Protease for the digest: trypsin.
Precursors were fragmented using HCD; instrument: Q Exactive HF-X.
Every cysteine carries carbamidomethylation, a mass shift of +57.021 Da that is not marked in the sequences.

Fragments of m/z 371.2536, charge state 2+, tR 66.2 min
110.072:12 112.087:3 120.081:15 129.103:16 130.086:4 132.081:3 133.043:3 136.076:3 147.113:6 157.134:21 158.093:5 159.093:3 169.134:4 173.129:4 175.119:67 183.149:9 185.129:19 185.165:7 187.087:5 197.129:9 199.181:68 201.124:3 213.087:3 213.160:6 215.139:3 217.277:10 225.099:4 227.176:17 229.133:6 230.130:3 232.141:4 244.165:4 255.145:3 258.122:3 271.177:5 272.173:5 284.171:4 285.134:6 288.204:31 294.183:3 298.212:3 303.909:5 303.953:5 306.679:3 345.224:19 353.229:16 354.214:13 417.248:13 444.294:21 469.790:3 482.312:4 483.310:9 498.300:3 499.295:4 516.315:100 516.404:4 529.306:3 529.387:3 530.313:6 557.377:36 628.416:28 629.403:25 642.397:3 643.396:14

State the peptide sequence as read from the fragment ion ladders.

Precursor (2+) at m/z 371.2536: neutral mass 740.493 Da.

Reading the y ions from the C-terminus, with water plus a proton (19.018) as the start:
y1 175.119: +156.101 = R
y2 232.141: +57.022 = G
y3 345.224: +113.083 = L/I
y4 444.294: +99.070 = V
y5 557.377: +113.083 = L/I
y6 628.416: +71.039 = A
Step from the final y ion to the whole peptide (MH+): 113.08 = L/I

From a start of one proton (1.007), the b ions read from the N-terminal end:
b2 185.129: +184.122 = possibly A + L/I (order not shown)
b3 298.212: +113.083 = L/I

The assignment is IAIVLGR, and calculation gives its mass as 740.491 Da. Note that the steps do not separate L from I.

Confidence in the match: 99%
Peak labels: 112.087 is R-NH3 immonium, 157.134 is a2, 158.093 is y1-NH3, 175.119 is y1, 185.129 is b2, 232.141 is y2, 298.212 is b3, 345.224 is y3, 444.294 is y4, 557.377 is y5, 628.416 is y6